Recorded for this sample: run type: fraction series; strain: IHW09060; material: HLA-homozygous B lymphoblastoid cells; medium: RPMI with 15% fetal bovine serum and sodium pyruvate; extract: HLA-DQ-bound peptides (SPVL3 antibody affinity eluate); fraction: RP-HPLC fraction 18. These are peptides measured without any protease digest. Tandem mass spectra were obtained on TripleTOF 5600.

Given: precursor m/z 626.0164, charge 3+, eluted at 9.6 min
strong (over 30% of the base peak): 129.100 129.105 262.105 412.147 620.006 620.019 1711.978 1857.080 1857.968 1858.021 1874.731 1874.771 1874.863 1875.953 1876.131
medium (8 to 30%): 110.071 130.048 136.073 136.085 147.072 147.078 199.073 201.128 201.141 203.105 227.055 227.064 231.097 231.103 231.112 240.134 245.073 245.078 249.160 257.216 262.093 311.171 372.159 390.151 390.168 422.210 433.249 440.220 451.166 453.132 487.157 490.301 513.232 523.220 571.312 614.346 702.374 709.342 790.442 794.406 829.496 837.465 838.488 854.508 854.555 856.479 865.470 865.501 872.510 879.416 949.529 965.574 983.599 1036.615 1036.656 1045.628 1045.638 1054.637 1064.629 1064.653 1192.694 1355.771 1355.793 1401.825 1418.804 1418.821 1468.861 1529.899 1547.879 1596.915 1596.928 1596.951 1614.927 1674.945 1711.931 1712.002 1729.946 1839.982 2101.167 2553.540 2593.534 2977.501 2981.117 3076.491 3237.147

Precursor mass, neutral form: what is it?
Using (m/z − 1.00728) × 3, the mass is 1875.027 Da.

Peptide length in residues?
15 residues in total.

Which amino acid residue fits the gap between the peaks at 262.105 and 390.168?
The gap amounts to 128.063; the matching residue is glutamine (Q) at residue mass 128.059.

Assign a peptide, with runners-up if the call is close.
#1 EAKELRQKVKYLQDQ (99%)

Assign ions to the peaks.
130.048  y_1-17
136.073  immonium Y
147.078  y_1
245.078  y_2-17
262.105  y_2
311.171  b_3-18
372.159  y_3-18
390.168  y_3
440.220  b_4-18
571.312  b_5
620.006  parent-18(3+)
794.406  y_6
829.496  y_13-18(2+)
837.465  b_7-18
838.488  y_13(2+)
856.479  b_14-18(2+)
865.470  b_14(2+)
965.574  b_8-18
983.599  b_8
1064.629  b_9-18
1192.694  b_10-18
1355.771  b_11-18
1401.825  y_11-17
1418.804  y_11
1468.861  b_12-18
1529.899  y_12-18
1547.879  y_12
1596.928  b_13-18
1614.927  b_13
1711.931  b_14-18
1729.946  b_14

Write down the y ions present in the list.
y1, y2, y3, y6, y11, y12 and y13.

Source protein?
TNFAIP3-interacting protein 1 (TNIP1, Q15025), residues 387 to 401.